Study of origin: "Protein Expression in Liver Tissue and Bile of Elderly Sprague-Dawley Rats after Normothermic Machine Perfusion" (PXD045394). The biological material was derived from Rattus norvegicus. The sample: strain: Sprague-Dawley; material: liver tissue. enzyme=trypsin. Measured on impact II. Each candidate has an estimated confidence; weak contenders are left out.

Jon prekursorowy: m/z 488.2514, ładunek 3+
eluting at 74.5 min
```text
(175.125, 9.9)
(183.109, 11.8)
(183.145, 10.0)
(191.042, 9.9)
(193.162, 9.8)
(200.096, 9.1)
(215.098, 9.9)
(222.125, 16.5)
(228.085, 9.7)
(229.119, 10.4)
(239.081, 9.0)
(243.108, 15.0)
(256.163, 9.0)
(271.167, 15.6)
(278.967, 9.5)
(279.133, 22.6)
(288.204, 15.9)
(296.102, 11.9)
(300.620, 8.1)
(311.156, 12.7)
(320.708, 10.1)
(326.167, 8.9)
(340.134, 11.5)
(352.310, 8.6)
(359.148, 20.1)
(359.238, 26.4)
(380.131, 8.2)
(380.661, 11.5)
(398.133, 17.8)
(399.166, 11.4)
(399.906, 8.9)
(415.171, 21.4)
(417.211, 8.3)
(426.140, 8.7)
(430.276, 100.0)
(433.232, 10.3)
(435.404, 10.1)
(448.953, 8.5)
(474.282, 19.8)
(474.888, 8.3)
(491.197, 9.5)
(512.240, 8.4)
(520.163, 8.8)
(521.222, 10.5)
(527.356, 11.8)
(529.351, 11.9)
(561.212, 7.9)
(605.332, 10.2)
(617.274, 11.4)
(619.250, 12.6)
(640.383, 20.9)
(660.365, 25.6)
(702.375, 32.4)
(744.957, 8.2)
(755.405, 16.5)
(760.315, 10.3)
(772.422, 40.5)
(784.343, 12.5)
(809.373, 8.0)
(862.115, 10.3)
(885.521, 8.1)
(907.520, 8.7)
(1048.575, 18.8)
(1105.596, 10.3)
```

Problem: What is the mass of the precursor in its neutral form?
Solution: (m/z − 1.00728) × 3 = 1461.732 Da.

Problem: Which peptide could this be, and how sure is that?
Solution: GNWGYLDQVAALR - confident, 99%

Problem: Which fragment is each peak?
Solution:
256.16,internal AAL
288.20,y2
359.24,y3
415.17,b4
430.28,y4
561.21,b5-NH3
755.41,y7-NH3
772.42,y7
885.52,y8
1048.58,y9
1105.60,y10

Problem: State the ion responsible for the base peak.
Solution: The peak at m/z 430.276 is assigned to y4, which represents the last 4 residues (AALR), charge 1+.

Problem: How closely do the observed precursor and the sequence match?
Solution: Theoretical m/z 488.2528; mass error -2.8 ppm.

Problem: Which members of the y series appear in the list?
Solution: y2, y3, y4, y7, y8, y9 and y10.

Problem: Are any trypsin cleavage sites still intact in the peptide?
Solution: No missed cleavages.